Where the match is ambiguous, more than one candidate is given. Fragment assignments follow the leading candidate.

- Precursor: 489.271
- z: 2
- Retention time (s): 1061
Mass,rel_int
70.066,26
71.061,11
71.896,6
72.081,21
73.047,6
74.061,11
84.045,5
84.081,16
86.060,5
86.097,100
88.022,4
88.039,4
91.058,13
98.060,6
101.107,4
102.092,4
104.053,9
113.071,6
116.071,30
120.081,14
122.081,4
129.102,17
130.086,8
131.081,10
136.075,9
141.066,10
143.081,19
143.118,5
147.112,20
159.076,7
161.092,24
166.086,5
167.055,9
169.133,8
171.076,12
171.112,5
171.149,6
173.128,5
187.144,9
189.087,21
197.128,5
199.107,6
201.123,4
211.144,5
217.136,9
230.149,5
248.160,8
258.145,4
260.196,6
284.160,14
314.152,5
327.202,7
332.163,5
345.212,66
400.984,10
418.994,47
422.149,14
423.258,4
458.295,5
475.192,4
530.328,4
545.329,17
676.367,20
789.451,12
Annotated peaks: immonium L/I 86.097; y3 345.212; immonium P 70.066; a2 161.092; b2 189.087; y1 147.112; y6 676.367; y5 545.329; y1-H2O 129.102; immonium K-NH3 84.081; b3-H2O 284.160; y7 789.451; b2-H2O 171.076; immonium T 74.061; immonium M 104.053; y2 248.160; y1-NH3 130.086; y3-H2O 327.202; internal-PT 199.107; internal-LMS-H2O 314.152; y2-H2O 230.149; internal-LP 211.144; internal-PT-CO 171.112; y4 458.295; internal-SL-CO 173.128; internal-LMS 332.163; immonium K 101.107; internal-SL 201.123
Peptide call: STLMSLPTK, 99%
Modifications: none | Molecular formula: C42H76N10O14S | Intensity explained: 57% | Cleavages seen: 7 of 8 | Precursor neutral mass: 976.527 Da

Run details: organism=Homo sapiens. Enzyme field: none; sample not digested. The instrument was Q Exactive HF.